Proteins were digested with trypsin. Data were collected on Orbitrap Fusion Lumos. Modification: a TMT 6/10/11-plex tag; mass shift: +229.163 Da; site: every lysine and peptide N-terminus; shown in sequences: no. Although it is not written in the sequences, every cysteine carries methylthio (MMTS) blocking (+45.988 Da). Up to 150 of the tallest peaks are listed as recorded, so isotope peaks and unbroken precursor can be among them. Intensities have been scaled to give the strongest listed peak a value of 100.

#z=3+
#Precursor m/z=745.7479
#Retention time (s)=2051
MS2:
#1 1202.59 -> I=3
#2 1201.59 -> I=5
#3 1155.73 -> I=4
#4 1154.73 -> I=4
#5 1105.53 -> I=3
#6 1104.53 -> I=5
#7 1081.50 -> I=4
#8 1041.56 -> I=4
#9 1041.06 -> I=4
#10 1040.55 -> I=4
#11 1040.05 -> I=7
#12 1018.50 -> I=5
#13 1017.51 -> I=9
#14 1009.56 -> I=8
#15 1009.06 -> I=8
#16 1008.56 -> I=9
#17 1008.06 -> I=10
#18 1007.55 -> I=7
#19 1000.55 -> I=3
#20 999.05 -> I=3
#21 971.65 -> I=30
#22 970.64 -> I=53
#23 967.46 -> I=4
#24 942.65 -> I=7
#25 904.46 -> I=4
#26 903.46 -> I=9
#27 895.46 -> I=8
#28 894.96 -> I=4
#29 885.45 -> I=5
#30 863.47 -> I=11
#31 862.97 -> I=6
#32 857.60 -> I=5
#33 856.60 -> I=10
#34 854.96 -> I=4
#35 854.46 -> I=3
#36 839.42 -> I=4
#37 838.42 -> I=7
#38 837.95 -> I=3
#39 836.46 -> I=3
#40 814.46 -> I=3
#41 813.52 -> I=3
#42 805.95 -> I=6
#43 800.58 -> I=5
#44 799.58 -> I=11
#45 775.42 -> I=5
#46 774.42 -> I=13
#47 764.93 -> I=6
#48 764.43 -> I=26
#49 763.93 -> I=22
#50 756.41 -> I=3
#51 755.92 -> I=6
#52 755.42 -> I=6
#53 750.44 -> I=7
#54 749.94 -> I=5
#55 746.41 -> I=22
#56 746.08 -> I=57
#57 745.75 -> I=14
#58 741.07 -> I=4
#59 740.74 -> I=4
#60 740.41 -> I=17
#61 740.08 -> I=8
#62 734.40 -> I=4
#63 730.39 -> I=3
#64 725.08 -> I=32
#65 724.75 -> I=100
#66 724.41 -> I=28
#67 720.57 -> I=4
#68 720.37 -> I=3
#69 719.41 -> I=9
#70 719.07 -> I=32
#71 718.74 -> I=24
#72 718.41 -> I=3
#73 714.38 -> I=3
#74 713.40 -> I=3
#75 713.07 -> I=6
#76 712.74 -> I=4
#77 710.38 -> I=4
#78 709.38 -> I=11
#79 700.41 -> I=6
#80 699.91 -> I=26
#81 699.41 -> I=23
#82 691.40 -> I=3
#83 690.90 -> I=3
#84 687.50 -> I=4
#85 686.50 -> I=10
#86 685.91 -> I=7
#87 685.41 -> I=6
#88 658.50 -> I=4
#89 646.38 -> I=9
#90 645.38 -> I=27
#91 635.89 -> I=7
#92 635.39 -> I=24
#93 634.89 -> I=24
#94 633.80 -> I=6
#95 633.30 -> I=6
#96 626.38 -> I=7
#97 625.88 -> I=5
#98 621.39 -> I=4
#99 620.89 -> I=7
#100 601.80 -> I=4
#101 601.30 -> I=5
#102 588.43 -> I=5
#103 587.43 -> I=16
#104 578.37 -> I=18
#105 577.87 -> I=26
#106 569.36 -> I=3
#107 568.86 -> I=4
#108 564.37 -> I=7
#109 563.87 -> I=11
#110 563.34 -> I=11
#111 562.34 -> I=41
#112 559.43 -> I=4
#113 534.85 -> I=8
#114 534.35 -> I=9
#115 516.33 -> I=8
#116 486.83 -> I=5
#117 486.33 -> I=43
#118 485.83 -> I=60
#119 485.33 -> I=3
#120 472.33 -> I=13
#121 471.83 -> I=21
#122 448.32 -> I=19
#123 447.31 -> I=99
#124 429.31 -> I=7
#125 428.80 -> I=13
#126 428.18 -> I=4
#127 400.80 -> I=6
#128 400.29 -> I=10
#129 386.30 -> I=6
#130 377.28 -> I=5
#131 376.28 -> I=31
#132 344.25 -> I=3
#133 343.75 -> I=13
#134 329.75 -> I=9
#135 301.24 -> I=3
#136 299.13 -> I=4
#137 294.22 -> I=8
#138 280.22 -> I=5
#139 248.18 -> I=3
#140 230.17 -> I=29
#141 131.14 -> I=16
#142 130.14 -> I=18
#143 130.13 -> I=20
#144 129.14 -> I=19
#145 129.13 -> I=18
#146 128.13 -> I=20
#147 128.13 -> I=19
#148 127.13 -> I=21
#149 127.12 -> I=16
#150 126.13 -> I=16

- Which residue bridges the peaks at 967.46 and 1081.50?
  The difference is 114.04, which corresponds to asparagine (N), residue mass 114.04.

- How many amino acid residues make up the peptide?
  The peptide is 14 residues long.

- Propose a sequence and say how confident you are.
  KVLGNPSNEEM[Oxidation]N[Deamidated]AK
Certainty: 99%

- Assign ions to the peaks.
  y2 447.31, b5++ 485.83, b5 970.64, b5++ 13C 486.33, y3 562.34, y1 376.28, b5 13C 971.65, intact tag 230.17, precursor-CH4SO+++ 724.41, y4-CH4SO 645.38, b10++ 13C 764.43, b9++ 13C 699.91, b7++ 577.87, b8++ 634.89, b8++ 13C 635.39, b9++ 699.41, b10++ 763.93, reporter ion 127.13, reporter ion 130.13, reporter ion 128.13, reporter ion 128.13, y2 13C 448.32, reporter ion 129.14, reporter ion 130.14, b7++ 13C 578.37, reporter ion 129.13, precursor-NH3+++ 13C 740.41, reporter ion 131.14, reporter ion 126.13, reporter ion 127.12, b1 587.43, precursor+++ 745.75, y5-CH4SO 774.42, b4++ 428.80, b2++ 343.75, y4 709.38, b3 799.58, y3 13C 563.34, b4 856.60, b2 686.50, b3++ 400.29, b6++ 534.35, y6-CH4SO 903.46, y4-CH4SO 13C 646.38, y7-CH4SO 1017.51, precursor-NH3+++ 740.08, b12++ 13C 895.46, b6++ 13C 534.85, b1++ 294.22, b4++ 13C 429.31, b8++ 13C2 635.89, a5 942.65, b8-H2O++ 13C 626.38, y5 838.42, b10-NH3++ 755.42, b3++ 13C 400.80, b9++ 13C2 700.41, y9++ 13C 633.80, b10-NH3++ 13C 755.92, y9++ 633.30, b10++ 13C2 764.93, y5-CH4SO 13C 775.42, b5++ 13C2 486.83, y7-CH4SO 13C 1018.50, b1 13C 588.43, b4 13C 857.60, y1 13C 377.28, y8-CH4SO 1104.53, b8-H2O++ 625.88, y9-CH4SO++ 601.30, b3 13C 800.58, y9-CH4SO 1201.59, b7-H2O++ 568.86, y9-CH4SO++ 13C 601.80, y6 967.46, y4 13C 710.38, PSNE internal 428.18, precursor-NH3+++ 13C2 740.74, b7 13C 1155.73, b12++ 894.96, y6-CH4SO 13C 904.46, precursor-NH3+++ 13C3 741.07, NPS internal 299.13, b7 1154.73, y5 13C 839.42, b2 13C 687.50, a1 559.43, y7 1081.50, a2 658.50, b2++ 13C 344.25, y8-CH4SO 13C 1105.53, b7-H2O++ 13C 569.36, b9-NH3++ 690.90, y9-CH4SO 13C 1202.59

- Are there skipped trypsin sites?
  1, C-terminal to K1.

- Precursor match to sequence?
  Computed m/z 745.7468, giving +1.5 ppm error.

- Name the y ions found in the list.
  y1, y2, y3, y4, y5, y6, y7 and y9.